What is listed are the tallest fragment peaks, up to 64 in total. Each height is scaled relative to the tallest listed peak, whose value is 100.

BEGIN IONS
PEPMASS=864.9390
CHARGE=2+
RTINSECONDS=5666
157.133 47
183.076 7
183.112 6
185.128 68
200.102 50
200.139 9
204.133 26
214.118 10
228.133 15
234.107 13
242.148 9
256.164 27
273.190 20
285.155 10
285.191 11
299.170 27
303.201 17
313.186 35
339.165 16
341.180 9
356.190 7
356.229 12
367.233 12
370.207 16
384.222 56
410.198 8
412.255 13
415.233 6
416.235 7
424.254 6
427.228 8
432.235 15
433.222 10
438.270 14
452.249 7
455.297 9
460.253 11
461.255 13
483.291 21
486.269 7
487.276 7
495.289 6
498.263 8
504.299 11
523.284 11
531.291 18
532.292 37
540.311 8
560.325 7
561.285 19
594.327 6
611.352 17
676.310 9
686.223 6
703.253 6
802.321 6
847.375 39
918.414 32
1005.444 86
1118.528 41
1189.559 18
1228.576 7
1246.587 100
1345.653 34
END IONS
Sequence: AIAQVGAISAGNDEEVGK
Chance of being right: 99%
Close rivals: none in contention
Mods: none | Molecular formula: C72H121N21O28 | Monoisotopic mass: 1727.8690 Da | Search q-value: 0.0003 | Stretches of unproven order: A1-I2, G11-N12, G17-K18
Fragment annotation: {"a2": 157.133, "b2": 185.128, "int AQ": 200.102, "int QV-CO": 200.139, "y2": 204.133, "int QV": 228.133, "int GAI": 242.148, "b3": 256.164, "int QVG": 285.155, "y3-H2O": 285.191, "int AQV": 299.170, "y3": 303.201, "int IAQ": 313.186, "int AQVG": 356.190, "a4": 356.229, "b4": 384.222, "int IAQV": 412.255, "a5": 455.297, "b5": 483.291, "b6-NH3": 523.284, "b6": 540.311, "y5": 561.285, "b7-NH3": 594.327, "b7": 611.352, "y6": 676.310, "y8": 847.375, "y9": 918.414, "y10": 1005.444, "y11": 1118.528, "y12": 1189.559, "y13-H2O": 1228.576, "y13": 1246.587, "y14": 1345.653}

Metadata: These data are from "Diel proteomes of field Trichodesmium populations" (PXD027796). Sample conditions: organism: Trichodesmium; material: colonies of mixed morphology; setting: open ocean surface, subtropical Atlantic; extract: SDS protein extract, tryptic digest. Digestion enzyme: trypsin. Instrument: Q Exactive HF.